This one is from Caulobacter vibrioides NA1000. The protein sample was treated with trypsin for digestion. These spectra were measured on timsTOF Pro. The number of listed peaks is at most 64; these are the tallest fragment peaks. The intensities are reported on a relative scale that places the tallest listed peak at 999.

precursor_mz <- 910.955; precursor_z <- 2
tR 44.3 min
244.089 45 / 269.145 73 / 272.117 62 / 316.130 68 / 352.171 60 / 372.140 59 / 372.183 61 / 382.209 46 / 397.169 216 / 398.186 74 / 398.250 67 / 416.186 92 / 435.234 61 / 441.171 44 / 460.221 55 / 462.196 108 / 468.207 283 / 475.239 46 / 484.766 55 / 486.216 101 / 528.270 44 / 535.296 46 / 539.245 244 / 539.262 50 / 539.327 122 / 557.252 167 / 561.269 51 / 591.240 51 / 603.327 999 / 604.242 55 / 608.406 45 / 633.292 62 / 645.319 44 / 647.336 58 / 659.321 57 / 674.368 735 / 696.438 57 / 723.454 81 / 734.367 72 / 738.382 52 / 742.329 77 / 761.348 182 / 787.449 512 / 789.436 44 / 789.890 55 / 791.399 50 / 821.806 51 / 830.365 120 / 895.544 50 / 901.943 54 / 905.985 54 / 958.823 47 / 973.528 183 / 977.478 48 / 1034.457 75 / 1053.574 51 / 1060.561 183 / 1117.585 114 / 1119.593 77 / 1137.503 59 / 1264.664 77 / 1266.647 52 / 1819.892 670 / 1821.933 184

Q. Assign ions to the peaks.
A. y3 = 435.234 | y5 = 603.327 | y6 = 674.368 | y7 = 787.449 | y8 = 973.528 | y9 = 1060.561 | y10 = 1117.585 | y11 = 1264.664 | y15^2 = 789.890 | b5 = 486.216 | b6 = 557.252 | b8 = 761.348 | b10 = 1034.457 | y5-CH4SO = 539.327 | y7-CH4SO = 723.454 | b4-H2O = 397.169 | b5-H2O = 468.207 | b6-H2O = 539.245 | b9-H2O = 830.365 | precursor-H2O^2 = 901.943 | int PAM[Oxidation] = 316.130

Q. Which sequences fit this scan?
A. ELGDAAFGSWIAPAM[Oxidation]LR
Conf.: 99%

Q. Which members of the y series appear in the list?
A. y3, y5, y6, y7, y8, y9, y10, y11 and y15.